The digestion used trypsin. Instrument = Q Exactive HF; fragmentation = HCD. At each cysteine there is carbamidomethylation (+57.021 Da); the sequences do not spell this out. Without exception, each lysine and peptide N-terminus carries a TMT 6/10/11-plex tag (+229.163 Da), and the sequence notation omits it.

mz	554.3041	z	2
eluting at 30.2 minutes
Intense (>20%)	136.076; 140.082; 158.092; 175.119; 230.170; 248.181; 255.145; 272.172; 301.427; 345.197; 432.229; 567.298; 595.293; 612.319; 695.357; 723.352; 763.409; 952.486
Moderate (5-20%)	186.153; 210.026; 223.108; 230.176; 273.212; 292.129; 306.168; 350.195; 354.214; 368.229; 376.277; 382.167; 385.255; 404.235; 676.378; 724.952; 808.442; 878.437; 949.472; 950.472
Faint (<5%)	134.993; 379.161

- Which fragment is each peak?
    175.119 y1 +R
  272.172 y2 +P
  385.255 y3 +L
  676.378 y5 +YQ
  763.409 y6 +S
  345.197 b1 +D
  432.229 b2 +S
  595.293 b3 +Y
  723.352 b4 +Q
  158.092 y1-NH3
  255.145 y2-NH3
  368.229 y3-NH3
  404.235 a2
  567.298 a3
  695.357 a4
  292.129 internal YQ
  379.161 internal SYQ
  136.076 imm. Y
  230.170 cleaved tag

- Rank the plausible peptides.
  DSYQLPR [very high, 99%]

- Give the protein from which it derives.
  Sperm-associated antigen 8 (Spag8, Q3V0Q6), residues 318 to 324.

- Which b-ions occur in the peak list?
  b1, b2, b3 and b4.

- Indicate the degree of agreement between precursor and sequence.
  Computed m/z 554.3034, giving +1.2 ppm error.